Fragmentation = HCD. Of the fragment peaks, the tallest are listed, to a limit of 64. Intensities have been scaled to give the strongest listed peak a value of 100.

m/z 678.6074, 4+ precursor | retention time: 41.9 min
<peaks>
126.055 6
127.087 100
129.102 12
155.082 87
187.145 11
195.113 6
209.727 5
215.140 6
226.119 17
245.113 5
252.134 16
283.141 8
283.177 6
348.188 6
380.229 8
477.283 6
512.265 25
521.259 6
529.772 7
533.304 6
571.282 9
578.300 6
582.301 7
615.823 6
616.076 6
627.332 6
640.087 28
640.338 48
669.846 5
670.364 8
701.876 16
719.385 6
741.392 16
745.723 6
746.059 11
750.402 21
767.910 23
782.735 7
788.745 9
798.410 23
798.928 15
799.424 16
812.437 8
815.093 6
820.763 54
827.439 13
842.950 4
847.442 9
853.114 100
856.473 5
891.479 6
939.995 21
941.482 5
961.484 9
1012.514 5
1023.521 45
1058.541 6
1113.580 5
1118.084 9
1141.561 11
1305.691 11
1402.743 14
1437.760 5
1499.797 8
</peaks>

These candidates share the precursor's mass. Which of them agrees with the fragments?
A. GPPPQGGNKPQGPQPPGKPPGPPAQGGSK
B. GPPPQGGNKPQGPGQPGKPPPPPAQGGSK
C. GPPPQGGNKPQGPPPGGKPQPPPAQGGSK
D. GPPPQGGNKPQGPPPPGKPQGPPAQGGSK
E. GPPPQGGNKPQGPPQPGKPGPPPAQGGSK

D: GPPPQGGNKPQGPPPPGKPQGPPAQGGSK.

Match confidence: very strong, 99%
Explained peaks: 348.188 [y(4)], 741.392 [y(8)], 798.410 [y(9) +G], 1023.521 [y(11) +PQ], 512.265 [y(11)++], 1305.691 [y(14) +PGK], 1402.743 [y(15) +P], 701.876 [y(15)++], 1499.797 [y(16) +P], 750.402 [y(16)++], 798.928 [y(17)++ +P], 827.439 [y(18)++ +G], 939.995 [y(20)++ +PQ], 1118.084 [y(24)++], 745.723 [y(24)+++], 820.763 [y(26)+++ +PQ], 615.823 [y(26)++++], 853.114 [y(27)+++ +P], 640.087 [y(27)++++], 155.082 [b(2) +GP], 252.134 [b(3) +P], 1058.541 [b(11)], 529.772 [b(11)++], 746.059 [b(24)+++], 788.745 [b(25)+++ +Q], 129.102 [y(1)-H2O], 521.259 [b(11)-NH3++], 127.087 [a(2)], 195.113 [PP internal], 226.119 [PQ internal], 283.141 [PQG internal], 283.177 [PGK internal], 380.229 [PPGK internal], 477.283 [PPPGK internal], 582.301 [PQGGNK internal], 616.076 [y(26)++++ 13C], 640.338 [y(27)++++ 13C], 799.424 [y(17)++ 13C]